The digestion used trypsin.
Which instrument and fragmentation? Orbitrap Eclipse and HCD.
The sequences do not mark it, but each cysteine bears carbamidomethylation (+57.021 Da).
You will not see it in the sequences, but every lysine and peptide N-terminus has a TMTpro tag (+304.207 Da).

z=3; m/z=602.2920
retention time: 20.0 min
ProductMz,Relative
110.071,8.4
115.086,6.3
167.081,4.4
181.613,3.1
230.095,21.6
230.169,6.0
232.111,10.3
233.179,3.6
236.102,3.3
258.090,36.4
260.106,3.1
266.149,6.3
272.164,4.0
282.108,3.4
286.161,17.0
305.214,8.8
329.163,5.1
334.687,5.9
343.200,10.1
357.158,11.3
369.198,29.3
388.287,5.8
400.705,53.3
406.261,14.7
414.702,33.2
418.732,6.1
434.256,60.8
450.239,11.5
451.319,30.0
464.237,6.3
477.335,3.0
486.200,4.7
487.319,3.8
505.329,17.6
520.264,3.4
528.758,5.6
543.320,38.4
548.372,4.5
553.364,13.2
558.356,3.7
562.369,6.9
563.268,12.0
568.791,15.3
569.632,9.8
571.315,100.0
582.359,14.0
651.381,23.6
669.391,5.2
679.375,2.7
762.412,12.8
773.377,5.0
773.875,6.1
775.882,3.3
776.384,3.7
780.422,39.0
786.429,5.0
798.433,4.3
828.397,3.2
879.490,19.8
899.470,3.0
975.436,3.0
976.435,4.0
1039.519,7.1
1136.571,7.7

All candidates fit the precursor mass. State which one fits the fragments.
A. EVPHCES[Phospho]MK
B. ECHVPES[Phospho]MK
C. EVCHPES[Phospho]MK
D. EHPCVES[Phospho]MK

D, i.e. EHPCVES[Phospho]MK. The counts of b and y ions that match are 5 for A, 6 for B, 6 for C and 10 for D.

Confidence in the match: high, 99%
Assignments:
571.32	b2
434.26	b1
780.42	y4-H3PO4
543.32	a2
258.09	internal-PC
414.70	b4++
451.32	y1
651.38	y3-H3PO4
230.10	internal-PC-CO
879.49	y5-H3PO4
286.16	b2++
568.79	y7-H3PO4++
406.26	a1
582.36	y2
563.27	b7-H3PO4++
357.16	internal-PCV
232.11	internal-CV-CO
569.63	prec-H3PO4+++
305.21	tag ion
110.07	immonium H
1136.57	y7-H3PO4
1039.52	y6-H3PO4
464.24	b5++
334.69	b3++
528.76	b6++
486.20	internal-PCVE
520.26	y6-H3PO4++
828.40	b4
260.11	internal-CV